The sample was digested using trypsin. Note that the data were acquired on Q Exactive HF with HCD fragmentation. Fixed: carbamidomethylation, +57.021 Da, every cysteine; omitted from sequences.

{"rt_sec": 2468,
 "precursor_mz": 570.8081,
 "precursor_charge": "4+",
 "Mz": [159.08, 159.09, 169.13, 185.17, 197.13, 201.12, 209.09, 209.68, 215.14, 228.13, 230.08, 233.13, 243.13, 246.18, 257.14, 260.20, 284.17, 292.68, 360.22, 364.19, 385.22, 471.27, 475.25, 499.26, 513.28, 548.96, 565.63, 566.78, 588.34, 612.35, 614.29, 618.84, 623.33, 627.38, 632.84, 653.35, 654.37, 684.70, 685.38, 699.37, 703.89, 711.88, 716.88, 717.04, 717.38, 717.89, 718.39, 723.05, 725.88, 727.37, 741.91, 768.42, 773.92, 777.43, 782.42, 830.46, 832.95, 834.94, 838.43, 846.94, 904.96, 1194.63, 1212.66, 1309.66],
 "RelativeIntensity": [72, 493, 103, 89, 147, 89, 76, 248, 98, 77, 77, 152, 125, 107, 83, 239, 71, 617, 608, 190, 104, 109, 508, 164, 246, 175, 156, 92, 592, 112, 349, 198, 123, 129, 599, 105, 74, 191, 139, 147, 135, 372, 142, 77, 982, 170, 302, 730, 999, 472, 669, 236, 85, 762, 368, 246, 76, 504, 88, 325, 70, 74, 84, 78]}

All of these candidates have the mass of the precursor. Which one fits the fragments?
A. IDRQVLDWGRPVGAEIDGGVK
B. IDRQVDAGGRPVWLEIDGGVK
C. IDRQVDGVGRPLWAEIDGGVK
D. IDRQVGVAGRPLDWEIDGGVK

B, sequence IDRQVDAGGRPVWLEIDGGVK. b and y ions matched in the spectrum: 15 for A, 22 for B, 18 for C and 15 for D.

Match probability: 99%
Explained peaks:
- imm(W), 159.09
- int PV-CO, 169.13
- int PV, 197.13
- a2, 201.12
- int LE-CO, 215.14
- int QV, 228.13
- int DGG, 230.08
- int LE, 243.13
- y2, 246.18
- b4^2, 257.14
- y4, 360.22
- b6^2, 364.19
- b3, 385.22
- y5, 475.25
- int DRQV, 499.26
- b4, 513.28
- y6, 588.34
- b5, 612.35
- b12^2, 632.84
- y19^3, 684.70
- y7-H2O, 699.37
- b13-H2O^2, 716.88
- y7, 717.38
- y20^3, 723.05
- b13^2, 725.88
- b6, 727.37
- y14^2, 741.91
- y15-H2O^2, 768.42
- b14-NH3^2, 773.92
- y15^2, 777.43
- b14^2, 782.42
- y8, 830.46
- y16^2, 834.94
- b15-NH3^2, 838.43
- b15^2, 846.94
- y11, 1212.66